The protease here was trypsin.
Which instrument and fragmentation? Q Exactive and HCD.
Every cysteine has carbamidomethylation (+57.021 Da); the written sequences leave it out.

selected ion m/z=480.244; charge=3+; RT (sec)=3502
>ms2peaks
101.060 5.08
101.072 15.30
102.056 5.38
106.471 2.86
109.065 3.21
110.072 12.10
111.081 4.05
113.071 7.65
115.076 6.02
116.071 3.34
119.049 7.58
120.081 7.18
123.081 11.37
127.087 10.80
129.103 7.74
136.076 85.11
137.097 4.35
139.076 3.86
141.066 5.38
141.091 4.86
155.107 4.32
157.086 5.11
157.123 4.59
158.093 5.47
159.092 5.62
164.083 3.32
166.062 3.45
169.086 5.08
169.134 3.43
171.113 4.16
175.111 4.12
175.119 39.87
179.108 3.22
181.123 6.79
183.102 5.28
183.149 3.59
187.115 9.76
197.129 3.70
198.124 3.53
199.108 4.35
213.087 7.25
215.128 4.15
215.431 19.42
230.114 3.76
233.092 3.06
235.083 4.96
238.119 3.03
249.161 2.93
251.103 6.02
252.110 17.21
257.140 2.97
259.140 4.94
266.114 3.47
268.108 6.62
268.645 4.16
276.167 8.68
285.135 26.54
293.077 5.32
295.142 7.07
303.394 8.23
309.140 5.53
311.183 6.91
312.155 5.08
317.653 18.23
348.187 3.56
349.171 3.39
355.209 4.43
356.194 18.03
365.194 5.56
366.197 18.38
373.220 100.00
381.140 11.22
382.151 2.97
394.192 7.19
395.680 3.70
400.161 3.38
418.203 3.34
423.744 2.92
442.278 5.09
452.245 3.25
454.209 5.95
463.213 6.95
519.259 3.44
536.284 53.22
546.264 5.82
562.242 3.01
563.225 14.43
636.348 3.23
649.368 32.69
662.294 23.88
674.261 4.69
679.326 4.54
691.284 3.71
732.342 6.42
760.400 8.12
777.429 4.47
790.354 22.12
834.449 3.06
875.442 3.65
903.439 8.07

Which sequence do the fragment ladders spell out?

The neutral mass calculated from the precursor m/z 480.244 and charge 3+ is 1437.710 Da.

y-ion ladder, read starting at the C-terminus, from H2O plus a proton (19.018):
y1 175.119: +156.101 = R
y2 276.167: +101.048 = T
y3 373.220: +97.053 = P
y4 536.284: +163.064 = Y
y5 649.368: +113.084 = L/I
y6 777.429: +128.061 = Q
Whole peptide (MH+) minus the last y ion: 661.29 = a stretch of undetermined residues

In the b series, reading runs from the N-terminus and begins at a proton (1.007):
b2 285.135: +284.128 = a gap (could be F + H, in either order)
b3 400.161: +115.026 = possibly D
b4 563.225: +163.064 = Y
b5 662.294: +99.069 = V
b6 790.354: +128.060 = Q
b7 903.439: +113.085 = L/I

The steps fix <gap 284.128><gap 115.026>YVQLYPTR, where a mass stands for residues that they leave open. L stands for leucine or isoleucine, which have the same mass.

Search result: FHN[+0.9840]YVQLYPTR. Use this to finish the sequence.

FH accounts for the 284.128 gap (calc. 284.127).
N[+0.9840] accounts for the 115.026 gap (calc. 115.027).
Whole peptide: calculated 1437.704 Da, measured 1437.710.

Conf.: high
Peak assignments:
  175.12 y1
  276.17 y2
  373.22 y3
  187.12 y3²⁺
  536.28 y4
  268.65 y4²⁺
  649.37 y5
  777.43 y6
  285.14 b2
  400.16 b3
  563.23 b4
  662.29 b5
  790.35 b6
  395.68 b6²⁺
  903.44 b7
  158.09 y1-NH3
  259.14 y2-NH3
  355.21 y3-H2O
  356.19 y3-NH3
  519.26 y4-NH3
  760.40 y6-NH3
  382.15 b3-H2O
  257.14 a2
  875.44 a7
  171.11 PT-CO internal
  199.11 PT internal
  101.07 immonium Q
  110.07 immonium H
  120.08 immonium F
  136.08 immonium Y